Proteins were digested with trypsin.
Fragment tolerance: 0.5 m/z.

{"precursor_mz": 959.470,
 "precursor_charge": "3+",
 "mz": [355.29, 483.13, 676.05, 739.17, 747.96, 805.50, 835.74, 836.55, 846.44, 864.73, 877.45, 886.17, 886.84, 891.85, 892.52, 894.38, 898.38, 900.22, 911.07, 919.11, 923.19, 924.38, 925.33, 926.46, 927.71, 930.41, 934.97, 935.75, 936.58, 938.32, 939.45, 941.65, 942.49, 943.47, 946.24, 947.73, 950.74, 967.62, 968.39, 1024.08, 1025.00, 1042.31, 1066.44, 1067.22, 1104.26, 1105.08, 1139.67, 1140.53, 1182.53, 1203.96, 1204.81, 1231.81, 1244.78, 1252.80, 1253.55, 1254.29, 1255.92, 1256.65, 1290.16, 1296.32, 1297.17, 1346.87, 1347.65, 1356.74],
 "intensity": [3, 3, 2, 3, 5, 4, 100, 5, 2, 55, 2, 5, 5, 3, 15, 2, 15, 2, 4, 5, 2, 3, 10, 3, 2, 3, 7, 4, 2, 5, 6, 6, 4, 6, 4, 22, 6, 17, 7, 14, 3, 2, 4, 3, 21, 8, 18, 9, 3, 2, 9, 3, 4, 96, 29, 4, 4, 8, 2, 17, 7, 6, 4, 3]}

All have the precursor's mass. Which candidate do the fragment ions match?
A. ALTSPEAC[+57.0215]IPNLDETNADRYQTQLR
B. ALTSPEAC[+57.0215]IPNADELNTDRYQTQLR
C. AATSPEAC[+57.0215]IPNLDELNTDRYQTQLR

A

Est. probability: 99%
Labelled peaks:
m/z 805.50: y13²⁺
m/z 919.11: y15²⁺
m/z 967.62: y16²⁺
m/z 1024.08: y17²⁺
m/z 1104.26: y18²⁺
m/z 1139.67: y19²⁺
m/z 1252.80: y21²⁺
m/z 835.74: y21³⁺
m/z 1296.32: y22²⁺
m/z 864.73: y22³⁺
m/z 1346.87: y23²⁺
m/z 898.38: y23³⁺
m/z 943.47: b9
m/z 355.29: b4-H2O
m/z 925.33: b9-H2O
m/z 892.52: y23-H2O³⁺ or y23-NH3³⁺
m/z 926.46: b9-H2O 13C